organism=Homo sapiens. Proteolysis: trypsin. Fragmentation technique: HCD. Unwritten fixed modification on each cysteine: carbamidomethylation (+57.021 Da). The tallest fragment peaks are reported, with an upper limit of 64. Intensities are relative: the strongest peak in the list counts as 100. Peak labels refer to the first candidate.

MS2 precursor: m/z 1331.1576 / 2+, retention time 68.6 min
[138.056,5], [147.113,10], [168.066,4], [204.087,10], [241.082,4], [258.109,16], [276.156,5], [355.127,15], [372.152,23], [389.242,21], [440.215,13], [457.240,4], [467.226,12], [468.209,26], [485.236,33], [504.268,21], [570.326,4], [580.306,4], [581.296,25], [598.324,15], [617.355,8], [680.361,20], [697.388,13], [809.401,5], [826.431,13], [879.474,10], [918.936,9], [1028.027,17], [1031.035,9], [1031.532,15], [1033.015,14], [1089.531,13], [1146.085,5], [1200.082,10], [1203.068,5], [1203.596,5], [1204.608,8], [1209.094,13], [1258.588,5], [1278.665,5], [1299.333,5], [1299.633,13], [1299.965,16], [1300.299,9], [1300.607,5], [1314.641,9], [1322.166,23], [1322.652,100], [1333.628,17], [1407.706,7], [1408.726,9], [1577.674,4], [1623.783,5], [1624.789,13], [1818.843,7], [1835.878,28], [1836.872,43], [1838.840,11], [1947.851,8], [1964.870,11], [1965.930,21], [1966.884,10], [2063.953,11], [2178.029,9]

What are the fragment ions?
147.11 (y1) | 276.16 (y2) | 389.24 (y3) | 504.27 (y4) | 617.36 (y5) | 879.47 (y7) | 1278.67 (y10) | 1407.71 (y11) | 1623.78 (y13) | 1835.88 (y15) | 2063.95 (y17) | 258.11 (b2) | 372.15 (b3) | 485.24 (b4) | 598.32 (b5) | 697.39 (b6) | 826.43 (b7) | 1818.84 (y15-17) | 1947.85 (y16-17) | 1258.59 (y21-17^2) | 241.08 (b2-17) | 355.13 (b3-17) | 467.23 (b4-18) | 468.21 (b4-17) | 580.31 (b5-18) | 581.30 (b5-17) | 680.36 (b6-17) | 809.40 (b7-17) | 457.24 (a4) | 570.33 (a5) | 1322.17 (prec-18^2) | 1322.65 (prec-17^2) | 1836.87 (y15 M+1)

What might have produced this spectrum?
QENILVEPDTDEQRDYVIDLEK 0.99

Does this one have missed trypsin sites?
The enzyme failed to cut after R14, giving a count of 1.